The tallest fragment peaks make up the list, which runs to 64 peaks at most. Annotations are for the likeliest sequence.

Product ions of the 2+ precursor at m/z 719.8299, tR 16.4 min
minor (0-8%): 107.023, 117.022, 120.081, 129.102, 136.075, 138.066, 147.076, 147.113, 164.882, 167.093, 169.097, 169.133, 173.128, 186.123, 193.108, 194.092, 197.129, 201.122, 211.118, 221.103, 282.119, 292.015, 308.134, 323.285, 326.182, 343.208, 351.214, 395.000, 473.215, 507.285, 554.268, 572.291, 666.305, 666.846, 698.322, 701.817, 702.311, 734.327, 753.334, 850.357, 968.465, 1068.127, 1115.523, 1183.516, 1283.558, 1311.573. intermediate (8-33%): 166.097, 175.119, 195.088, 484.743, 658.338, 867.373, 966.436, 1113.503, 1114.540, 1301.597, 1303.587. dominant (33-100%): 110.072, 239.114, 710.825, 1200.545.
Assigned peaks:
mz,ion
175.119,y1 +R
343.208,y3 +PA
666.305,y5 +C(cam)Y
753.334,y6 +S
867.373,y7 +N
966.436,y8 +V
1113.503,y9 +F
1200.545,y10 +S
1301.597,y11 +T
239.114,b2 +HT
473.215,b4 +SF
572.291,b5 +V
326.182,y3-NH3
850.357,y7-NH3
1183.516,y10-NH3
221.103,b2-H2O
308.134,b3-H2O
554.268,b5-H2O
211.118,a2
710.825,precursor-H2O++
169.097,int. PA
110.072,imm(H)
120.081,imm(F)
136.075,imm(Y)
Candidate: HTSFVNSC(cam)YPAR [99%]
Molecular formula: C62H91N19O19S
Error: -0.5 ppm
Intensity explained: 72%
Bonds covered: 9 of 11
Source protein: U5 small nuclear ribonucleoprotein 40 kDa protein (SNRNP40, Q96DI7)
Position in protein: 150-161
Protein's organism: Homo sapiens
Order not fixed by the main ion series: C8-Y9, P10-A11

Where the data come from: The sample under study is from Homo sapiens. Experimental condition: run type: fraction series; strain: Hep3B; material: cells; health: hepatocellular carcinoma; method: Q Exactive, data-dependent LC-MS/MS; fraction: fraction 3. Precursors were fragmented using HCD.